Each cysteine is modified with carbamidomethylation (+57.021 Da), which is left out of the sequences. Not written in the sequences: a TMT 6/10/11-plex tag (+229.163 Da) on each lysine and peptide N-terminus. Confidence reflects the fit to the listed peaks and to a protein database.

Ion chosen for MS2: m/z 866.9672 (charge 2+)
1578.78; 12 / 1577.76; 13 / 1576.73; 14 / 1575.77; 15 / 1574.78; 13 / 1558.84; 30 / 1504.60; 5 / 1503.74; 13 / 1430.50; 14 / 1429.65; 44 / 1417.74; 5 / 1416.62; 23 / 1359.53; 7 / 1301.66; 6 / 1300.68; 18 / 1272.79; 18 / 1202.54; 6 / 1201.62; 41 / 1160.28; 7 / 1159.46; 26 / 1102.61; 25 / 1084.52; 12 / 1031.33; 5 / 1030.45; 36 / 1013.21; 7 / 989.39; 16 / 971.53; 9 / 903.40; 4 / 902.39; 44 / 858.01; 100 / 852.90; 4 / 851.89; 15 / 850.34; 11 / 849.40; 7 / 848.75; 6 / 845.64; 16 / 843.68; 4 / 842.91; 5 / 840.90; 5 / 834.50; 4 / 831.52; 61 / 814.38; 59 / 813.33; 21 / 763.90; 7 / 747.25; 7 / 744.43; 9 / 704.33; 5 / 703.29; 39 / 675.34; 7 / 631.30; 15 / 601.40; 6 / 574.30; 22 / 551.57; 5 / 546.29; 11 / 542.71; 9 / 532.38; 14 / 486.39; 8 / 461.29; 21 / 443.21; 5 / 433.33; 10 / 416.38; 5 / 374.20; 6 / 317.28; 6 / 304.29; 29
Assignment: SGSIEQASLVVEER - almost certain, 99%
PTMs: only the fixed ones | Elemental formula: C70[13C]4H126N19[15N]O27 | Theoretical neutral mass: 1731.9206 Da | Precursor error: -0.4 ppm | Explained intensity: 80% | Bond coverage: 13 of 13 | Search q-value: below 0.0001 | Neutral mass: 1731.920 Da | Order not shown by the fragments: none
Annotated peaks:
- y2, 304.29
- b1, 317.28
- b2, 374.20
- y3 or a3, 433.33
- b3-H2O, 443.21
- b3, 461.29
- y4, 532.38
- a4, 546.29
- b4, 574.30
- y5, 631.30
- a5, 675.34
- b5, 703.29
- b5+i, 704.33
- y6, 744.43
- b6-H2O or y7-H2O, 813.33
- b6-NH3, 814.38
- y7, 831.52
- precursor-H2O²⁺, 858.01
- y8, 902.39
- y8+i, 903.40
- b8-H2O, 971.53
- b8, 989.39
- y9, 1030.45
- y9+i, 1031.33
- b9-H2O, 1084.52
- b9, 1102.61
- y10, 1159.46
- y10+i, 1160.28
- b10, 1201.62
- b10+i, 1202.54
- y11 or a11, 1272.79
- b11, 1300.68
- b11+i, 1301.66
- y12, 1359.53
- y13, 1416.62
- y13+i, 1417.74
- b12, 1429.65
- b12+i, 1430.50
- b13, 1558.84

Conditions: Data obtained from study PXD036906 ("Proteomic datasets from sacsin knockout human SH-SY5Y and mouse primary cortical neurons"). Sample species: Mus musculus. The protease here was trypsin. Fragmentation by CID. Fragment masses are of low resolution, good to about 0.5 m/z.